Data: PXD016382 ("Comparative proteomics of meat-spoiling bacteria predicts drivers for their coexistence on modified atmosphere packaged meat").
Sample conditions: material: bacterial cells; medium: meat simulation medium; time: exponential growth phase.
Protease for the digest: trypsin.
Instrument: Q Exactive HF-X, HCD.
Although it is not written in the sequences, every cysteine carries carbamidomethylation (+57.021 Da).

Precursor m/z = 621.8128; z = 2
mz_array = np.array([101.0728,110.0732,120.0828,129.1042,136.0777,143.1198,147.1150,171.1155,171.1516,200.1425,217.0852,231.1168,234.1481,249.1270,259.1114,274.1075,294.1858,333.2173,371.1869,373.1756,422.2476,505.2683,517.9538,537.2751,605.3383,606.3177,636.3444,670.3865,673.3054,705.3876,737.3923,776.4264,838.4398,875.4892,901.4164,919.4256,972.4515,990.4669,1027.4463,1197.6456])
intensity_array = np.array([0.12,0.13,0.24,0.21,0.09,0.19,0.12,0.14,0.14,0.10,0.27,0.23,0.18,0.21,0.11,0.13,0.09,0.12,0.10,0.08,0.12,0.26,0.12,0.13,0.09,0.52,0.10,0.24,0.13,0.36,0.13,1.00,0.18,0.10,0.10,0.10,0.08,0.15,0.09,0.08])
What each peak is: imm(Q) = 101.0728, imm(F) = 120.0828, y1-H2O = 129.1042, y1 = 147.1150, a2 = 249.1270, b2-H2O = 259.1114, y2 = 294.1858, int TVDG = 373.1756, y4 = 422.2476, y5 = 537.2751, y6 = 636.3444, y7 = 737.3923, y8 = 838.4398
Peptide call: EFQTTVDGAFK
Estimated confidence: 99%
Mods: none | Monoisotopic mass: 1241.5928 Da | Precursor error: +14.7 ppm | Share of listed intensity explained: 26% | Backbone bonds with an ion: 7 of 10 | Organism: Brochothrix thermosphacta | Neutral mass: 1241.611 Da
Another precursor seems to contribute: EFKDNGIDAVAVTGDVSK/3 at m/z 622.32, with y2 = 234.1481, y3 = 333.2173, y5 = 505.2683, y6 = 606.3177, y7 = 705.3876, y8 = 776.4264, b8 = 919.4256, b9 = 990.4669